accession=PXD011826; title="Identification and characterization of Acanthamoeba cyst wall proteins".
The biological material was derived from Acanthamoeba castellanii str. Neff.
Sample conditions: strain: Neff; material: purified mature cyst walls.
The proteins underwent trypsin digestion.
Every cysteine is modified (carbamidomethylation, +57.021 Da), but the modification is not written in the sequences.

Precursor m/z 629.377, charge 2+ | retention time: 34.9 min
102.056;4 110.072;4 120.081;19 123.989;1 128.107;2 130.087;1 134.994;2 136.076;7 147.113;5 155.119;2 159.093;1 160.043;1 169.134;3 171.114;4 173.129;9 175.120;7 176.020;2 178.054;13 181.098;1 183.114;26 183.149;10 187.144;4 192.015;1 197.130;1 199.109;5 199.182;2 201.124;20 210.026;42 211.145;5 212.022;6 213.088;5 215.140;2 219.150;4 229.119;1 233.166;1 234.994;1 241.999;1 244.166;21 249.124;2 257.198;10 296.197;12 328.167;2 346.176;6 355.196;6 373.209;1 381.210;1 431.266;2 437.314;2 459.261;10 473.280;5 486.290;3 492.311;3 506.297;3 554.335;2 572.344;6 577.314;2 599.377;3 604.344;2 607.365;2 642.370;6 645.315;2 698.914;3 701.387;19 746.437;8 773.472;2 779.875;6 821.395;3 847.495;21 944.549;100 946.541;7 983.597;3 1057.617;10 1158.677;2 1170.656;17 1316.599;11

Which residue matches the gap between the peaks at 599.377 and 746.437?
Delta = 147.060; match: phenylalanine (F) (residue mass 147.068).

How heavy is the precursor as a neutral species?
With 1.00728 as the proton mass, (m/z − 1.00728) × 2 = 1256.739 Da.

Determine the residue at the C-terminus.
Lysine (K).

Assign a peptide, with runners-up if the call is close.
VTLPTFILEPK
Probability: 0.99

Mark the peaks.
mz,ion
102.056,Imm-E
120.081,Imm-F
130.087,y1-NH3
147.113,y1
171.114,int(PT-CO)
173.129,a2
181.098,int(PT-H2O)
183.114,b2-H2O
183.149,int(LP-CO)
187.144,int(TL-CO)
197.130,int(TL-H2O)
199.109,int(PT)
201.124,b2
211.145,int(LP)
215.140,int(TL)
244.166,y2
249.124,int(TF)
296.197,b3-H2O
328.167,int(PTF-H2O)
346.176,int(PTF)
355.196,y3-H2O
373.209,y3
459.261,int(LPTF)
486.290,y4
572.344,int(PTFIL)
599.377,y5
701.387,int(PTFILE)
746.437,y6
847.495,y7
944.549,y8
1158.677,y10

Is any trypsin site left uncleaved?
No, none.

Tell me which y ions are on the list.
y1, y2, y3, y4, y5, y6, y7, y8 and y10.

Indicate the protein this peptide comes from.
Oxysterolbinding protein-like protein 8 isoform b, putative (ACA1_329470, L8GK41), residues 53 to 63.